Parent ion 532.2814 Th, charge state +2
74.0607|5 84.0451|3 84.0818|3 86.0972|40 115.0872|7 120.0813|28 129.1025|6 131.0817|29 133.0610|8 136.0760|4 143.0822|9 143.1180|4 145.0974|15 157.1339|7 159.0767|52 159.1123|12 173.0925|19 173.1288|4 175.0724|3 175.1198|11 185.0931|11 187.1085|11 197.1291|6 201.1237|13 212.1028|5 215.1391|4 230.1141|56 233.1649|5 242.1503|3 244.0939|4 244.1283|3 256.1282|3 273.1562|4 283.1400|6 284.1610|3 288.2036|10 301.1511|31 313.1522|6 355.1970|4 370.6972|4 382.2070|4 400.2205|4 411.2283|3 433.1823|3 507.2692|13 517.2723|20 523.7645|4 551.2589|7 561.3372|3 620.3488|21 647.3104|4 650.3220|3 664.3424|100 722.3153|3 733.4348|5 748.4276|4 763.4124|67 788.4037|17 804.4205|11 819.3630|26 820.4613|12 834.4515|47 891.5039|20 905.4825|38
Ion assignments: y2 +RL (288.2036), y4 +ND (517.2723), y5 +F (664.3424), y6 +V (763.4124), y6++ (382.2070), y7 +A (834.4515), y8 +A (905.4825), b2 +SA (159.0767), b3 +A (230.1141), b4 +A (301.1511), b5 +V (400.2205), y5-NH3 (647.3104), b3-H2O (212.1028), b4-H2O (283.1400), a2 (131.0817), a4 (273.1562), p-NH3++ (523.7645), internal AA-CO (115.0872), internal AA (143.0822), internal AAV (242.1503), imm L/I (86.0972), imm F (120.0813)
Proposed peptides: {"SAAAVFNDRL": 0.99}
Modifications: none
Molecular formula: C46H74N14O15
Calculated mass: 1062.5458 Da
Mass error: +2.3 ppm
Matched intensity: 63%
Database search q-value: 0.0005
Taxon: Homo sapiens
Neutral mass: 1062.548 Da
Residues the ladder does not order: S1-A2, N7-D8, R9-L10

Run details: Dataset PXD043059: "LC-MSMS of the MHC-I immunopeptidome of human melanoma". organism=Homo sapiens. Conditions of this sample: extract: MHC class I immunoprecipitated peptides. There was no protease digestion in this experiment. Spectra from orbitrap.